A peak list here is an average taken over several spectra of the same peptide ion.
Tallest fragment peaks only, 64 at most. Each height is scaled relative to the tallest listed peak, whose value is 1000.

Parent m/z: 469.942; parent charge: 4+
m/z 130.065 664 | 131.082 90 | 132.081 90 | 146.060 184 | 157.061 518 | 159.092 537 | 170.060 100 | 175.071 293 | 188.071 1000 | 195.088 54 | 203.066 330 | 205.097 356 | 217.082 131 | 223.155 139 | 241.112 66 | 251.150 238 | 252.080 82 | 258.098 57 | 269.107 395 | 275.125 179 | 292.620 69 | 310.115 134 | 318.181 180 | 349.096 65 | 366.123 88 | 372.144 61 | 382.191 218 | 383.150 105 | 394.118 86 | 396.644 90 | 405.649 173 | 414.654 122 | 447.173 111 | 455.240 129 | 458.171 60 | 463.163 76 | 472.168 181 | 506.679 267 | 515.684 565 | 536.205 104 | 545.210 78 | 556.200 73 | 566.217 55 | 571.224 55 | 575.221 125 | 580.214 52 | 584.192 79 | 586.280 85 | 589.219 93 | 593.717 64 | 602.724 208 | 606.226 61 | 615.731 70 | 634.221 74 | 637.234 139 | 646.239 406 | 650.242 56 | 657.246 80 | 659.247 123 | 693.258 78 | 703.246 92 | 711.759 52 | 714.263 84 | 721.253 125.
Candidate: SDEDHHHGDFNMHLW [0.99]
Mods: none
Molecular formula: C81H105N25O26S
Theoretical neutral mass: 1875.7383 Da
From protein: High-affinity zinc uptake system protein ZnuA (znuA, P39172)
Taxon: Escherichia coli
Annotated peaks: 159.092 -> imm(W) | 175.071 -> a2 | 203.066 -> b2 | 205.097 -> y1 | 310.115 -> int(HGD) | 318.181 -> y2 | 382.191 -> int(MHL) | 383.150 -> int(NMH) | 447.173 -> int(HHGD) | 455.240 -> y3 | 458.171 -> b8++ | 506.679 -> b9-H2O++ | 515.684 -> b9++ | 556.200 -> a5 | 580.214 -> b10-H2O++ | 584.192 -> b5 | 586.280 -> y4 | 589.219 -> b10++ | 637.234 -> b11-H2O++ | 646.239 -> b11++ | 693.258 -> a6 | 703.246 -> b6-H2O | 711.759 -> b12++ | 721.253 -> b6

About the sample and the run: In terms of species, the sample is from Escherichia coli. The technique used to fragment the peptides was HCD.